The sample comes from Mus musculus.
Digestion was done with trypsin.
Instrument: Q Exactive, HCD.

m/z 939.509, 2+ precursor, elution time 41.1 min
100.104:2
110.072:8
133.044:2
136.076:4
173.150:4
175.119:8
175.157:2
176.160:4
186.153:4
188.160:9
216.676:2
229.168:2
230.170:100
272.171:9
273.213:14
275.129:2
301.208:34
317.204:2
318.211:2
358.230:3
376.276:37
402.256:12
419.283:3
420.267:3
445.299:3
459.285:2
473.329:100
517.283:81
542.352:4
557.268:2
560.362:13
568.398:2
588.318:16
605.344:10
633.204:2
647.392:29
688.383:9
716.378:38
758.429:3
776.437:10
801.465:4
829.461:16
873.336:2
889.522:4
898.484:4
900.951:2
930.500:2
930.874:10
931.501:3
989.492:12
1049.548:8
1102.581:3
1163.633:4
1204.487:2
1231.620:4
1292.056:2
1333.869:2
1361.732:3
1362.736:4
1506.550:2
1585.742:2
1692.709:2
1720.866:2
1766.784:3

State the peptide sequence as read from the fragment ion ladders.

Precursor neutral mass is 1877.003 Da (m/z 939.509, charge state 2+).

y fragments, read from the C-terminus, starting with one water and one proton (19.018):
y1 376.276: +357.258 = K(+229.16)
y2 473.329: +97.053 = P
y3 560.362: +87.033 = S
y4 647.392: +87.030 = S
y5 776.437: +129.045 = E
y6 889.522: +113.085 = L/I
y7 1049.548: +160.026 = C(+57.02)
y(n) 1361.732: +312.184 = perhaps R + R
Last y ion to MH+: 516.28 = a gap (could be T + W, after taking off the terminal +229.16, in either order)

b ladder, starting at 1.007 for a proton, read from the N-terminus:
b1 301.208: +300.201 = A with the terminal +229.16
b2 402.256: +101.048 = T
b3 517.283: +115.027 = D
b4 588.318: +71.035 = A
b5 716.378: +128.060 = Q
b6 829.461: +113.083 = L/I
b7 989.492: +160.031 = C(+57.02)
b8 1102.581: +113.089 = L/I
b9 1231.620: +129.039 = E

The peptide comes out as (tmt)-ATDAQLC(cam)LESSPK(tmt), calculated mass 1876.997 Da. The steps do not tell L from I, so the letters chosen there are not shown by the ladders.

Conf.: 0.99
Annotated peaks: y1 at 376.276 | y2 at 473.329 | y3 at 560.362 | y4 at 647.392 | y5 at 776.437 | y6 at 889.522 | y7 at 1049.548 | y10 at 1361.732 | b1 at 301.208 | b2 at 402.256 | b3 at 517.283 | b4 at 588.318 | b5 at 716.378 | b6 at 829.461 | b7 at 989.492 | b8 at 1102.581 | b9 at 1231.620 | y3-H2O at 542.352 | y5-H2O at 758.429 | a1 at 273.213 | a5 at 688.383 | a6 at 801.465 | prec-H2O^2+ at 930.500 | immonium C(cam) at 133.044 | cleaved tag at 230.170 | y10 isotope at 1362.736